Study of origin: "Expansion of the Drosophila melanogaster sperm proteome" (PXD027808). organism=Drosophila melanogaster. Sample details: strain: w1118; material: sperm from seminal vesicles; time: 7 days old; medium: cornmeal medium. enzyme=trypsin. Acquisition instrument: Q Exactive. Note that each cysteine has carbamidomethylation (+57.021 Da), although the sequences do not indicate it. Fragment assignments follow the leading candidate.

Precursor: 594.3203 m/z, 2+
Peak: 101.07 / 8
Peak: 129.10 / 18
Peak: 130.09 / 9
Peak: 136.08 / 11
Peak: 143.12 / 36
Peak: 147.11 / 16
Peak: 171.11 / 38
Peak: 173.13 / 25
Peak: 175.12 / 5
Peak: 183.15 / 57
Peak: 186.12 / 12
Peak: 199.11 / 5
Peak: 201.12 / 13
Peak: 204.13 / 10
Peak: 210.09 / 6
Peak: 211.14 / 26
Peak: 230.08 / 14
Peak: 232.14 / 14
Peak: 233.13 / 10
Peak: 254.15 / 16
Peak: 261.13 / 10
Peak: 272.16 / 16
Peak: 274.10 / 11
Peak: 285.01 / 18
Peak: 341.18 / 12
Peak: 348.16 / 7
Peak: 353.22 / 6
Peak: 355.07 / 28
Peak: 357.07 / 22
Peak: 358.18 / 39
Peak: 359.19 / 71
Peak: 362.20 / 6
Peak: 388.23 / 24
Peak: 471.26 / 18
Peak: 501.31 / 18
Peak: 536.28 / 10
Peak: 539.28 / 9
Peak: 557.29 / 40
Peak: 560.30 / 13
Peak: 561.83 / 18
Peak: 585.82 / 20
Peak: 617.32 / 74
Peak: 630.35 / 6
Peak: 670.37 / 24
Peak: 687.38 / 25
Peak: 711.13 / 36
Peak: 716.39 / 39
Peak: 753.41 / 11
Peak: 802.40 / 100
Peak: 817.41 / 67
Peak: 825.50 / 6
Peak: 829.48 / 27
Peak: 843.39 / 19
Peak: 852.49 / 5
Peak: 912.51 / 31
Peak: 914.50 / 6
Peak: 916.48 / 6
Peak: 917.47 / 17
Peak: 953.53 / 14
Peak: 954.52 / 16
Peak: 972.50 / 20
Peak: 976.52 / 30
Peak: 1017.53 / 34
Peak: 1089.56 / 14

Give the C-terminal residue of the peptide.
K (lysine).

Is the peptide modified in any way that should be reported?
Yes. Reportable: oxidation on M5.

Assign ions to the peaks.
129.10 (y1-H2O), 130.09 (y1-NH3), 143.12 (a2), 147.11 (y1), 171.11 (b2), 254.15 (b3-H2O), 272.16 (b3), 341.18 (y3-H2O), 348.16 (internal TVM[+15.9949]), 353.22 (b4-H2O), 358.18 (internal M[+15.9949]LP), 359.19 (y3), 536.28 (y10-NH3++), 539.28 (y5-H2O), 557.29 (y5), 585.82 (parent-NH3++), 670.37 (y6), 753.41 (y7-CH4SO), 817.41 (y7), 916.48 (y8), 953.53 (y9-CH4SO), 1017.53 (y9)

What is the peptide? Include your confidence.
VATVM[+15.9949]LPTPDK
Match confidence: 99%

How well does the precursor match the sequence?
From the calculated m/z, 594.3207, an error of -0.6 ppm follows.

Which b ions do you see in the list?
b2 and b3.

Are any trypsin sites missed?
None.

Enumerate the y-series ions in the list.
y1, y3, y5, y6, y7, y8 and y9.